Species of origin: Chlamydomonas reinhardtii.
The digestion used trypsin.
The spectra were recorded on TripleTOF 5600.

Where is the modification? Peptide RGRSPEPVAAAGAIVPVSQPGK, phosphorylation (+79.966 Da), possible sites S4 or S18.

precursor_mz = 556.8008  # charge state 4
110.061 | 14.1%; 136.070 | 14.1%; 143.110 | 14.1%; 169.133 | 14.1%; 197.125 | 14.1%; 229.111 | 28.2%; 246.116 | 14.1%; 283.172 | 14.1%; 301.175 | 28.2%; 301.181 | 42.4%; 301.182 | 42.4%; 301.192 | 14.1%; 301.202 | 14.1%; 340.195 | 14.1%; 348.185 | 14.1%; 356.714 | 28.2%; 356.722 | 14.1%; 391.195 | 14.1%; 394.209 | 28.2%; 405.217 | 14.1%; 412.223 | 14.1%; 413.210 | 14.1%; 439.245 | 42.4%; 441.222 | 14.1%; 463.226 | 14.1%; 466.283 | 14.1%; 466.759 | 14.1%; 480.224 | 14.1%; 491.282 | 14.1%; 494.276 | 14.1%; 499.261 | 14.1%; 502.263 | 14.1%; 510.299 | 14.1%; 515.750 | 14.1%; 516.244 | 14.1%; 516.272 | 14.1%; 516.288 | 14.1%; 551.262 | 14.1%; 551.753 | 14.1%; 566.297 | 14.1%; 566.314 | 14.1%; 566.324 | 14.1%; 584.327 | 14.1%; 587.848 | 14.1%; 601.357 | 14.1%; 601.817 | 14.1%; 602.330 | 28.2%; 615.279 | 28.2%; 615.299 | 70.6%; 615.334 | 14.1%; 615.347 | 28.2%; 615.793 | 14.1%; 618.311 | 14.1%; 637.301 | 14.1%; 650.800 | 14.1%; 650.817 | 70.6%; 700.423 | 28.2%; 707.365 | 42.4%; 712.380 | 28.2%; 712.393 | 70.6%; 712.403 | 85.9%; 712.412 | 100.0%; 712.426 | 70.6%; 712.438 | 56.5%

b12²⁺ at 615.299, b13²⁺ at 650.817 and y7 at 712.403 can be explained by S4 but not by S18. site: S4 | peptide: RGRS(ph)PEPVAAAGAIVPVSQPGK.

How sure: confident, 99%
Ions assigned: y3 301.192 | y5 516.272 | y6 615.347 | y7 712.403 | b8²⁺ 480.224 | b9²⁺ 515.750 | b10²⁺ 551.262 | b12²⁺ 615.299 | b13²⁺ 650.817 | b14²⁺ 707.365 | y4-NH3 412.223 | y5-NH3 499.261 | y7-NH3²⁺ 348.185 | b4-H3PO4 439.245 | b9-H3PO4²⁺ 466.759 | b12-H3PO4²⁺ 566.297 | b13-H3PO4²⁺ 601.817